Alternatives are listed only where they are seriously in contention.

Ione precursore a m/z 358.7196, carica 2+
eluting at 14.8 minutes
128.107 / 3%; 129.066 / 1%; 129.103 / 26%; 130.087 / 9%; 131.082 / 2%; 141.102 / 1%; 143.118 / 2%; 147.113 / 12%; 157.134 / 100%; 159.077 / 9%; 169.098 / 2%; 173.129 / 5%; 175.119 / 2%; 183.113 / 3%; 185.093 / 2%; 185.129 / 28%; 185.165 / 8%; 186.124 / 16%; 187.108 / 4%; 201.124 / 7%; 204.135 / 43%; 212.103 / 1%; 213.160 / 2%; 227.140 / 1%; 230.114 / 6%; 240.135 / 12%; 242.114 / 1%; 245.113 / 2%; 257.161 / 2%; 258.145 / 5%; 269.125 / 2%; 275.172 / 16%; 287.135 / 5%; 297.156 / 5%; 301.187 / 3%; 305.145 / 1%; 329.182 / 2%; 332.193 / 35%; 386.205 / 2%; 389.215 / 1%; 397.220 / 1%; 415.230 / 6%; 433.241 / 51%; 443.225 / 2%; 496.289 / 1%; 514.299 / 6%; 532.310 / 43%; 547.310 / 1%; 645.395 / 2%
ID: ALVTGAGK [99%]
Mods: none
Chemical formula: C31H57N9O10
Theoretical neutral mass: 715.4228 Da
Bonds covered: 7 of 7
Neutral mass: 715.425 Da
Order not fixed by the main ion series: none
Labelled peaks: internal GA at 129.066; y1-H2O at 129.103; y1-NH3 at 130.087; internal TG-CO at 131.082; y1 at 147.113; a2 at 157.134; internal TG at 159.077; internal VT-CO at 173.129; internal VT-H2O at 183.113; b2 at 185.129; internal LV-CO at 185.165; y2-H2O at 186.124; y2-NH3 at 187.108; internal VT at 201.124; y2 at 204.135; internal TGA-H2O at 212.103; internal LV at 213.160; internal TGA at 230.114; y3-H2O at 257.161; y3-NH3 at 258.145; y3 at 275.172; internal TGAG at 287.135; internal VTGA at 329.182; y4 at 332.193; y5-H2O at 415.230; y5 at 433.241; y6-H2O at 514.299; y6 at 532.310; y7 at 645.395

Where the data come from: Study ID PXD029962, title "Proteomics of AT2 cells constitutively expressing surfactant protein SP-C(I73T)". Sample: Mus musculus. Recorded for this sample: strain: C57BL/6J; material: isolated lung alveolar type 2 cells; genotype: Sftpc I73T knock-in with Emc3 deletion in AT2 cells (I73T/CreERT;Emc3 flox/flox). The enzyme used for digestion was trypsin. Mass spectrometer Q Exactive HF, fragmentation HCD.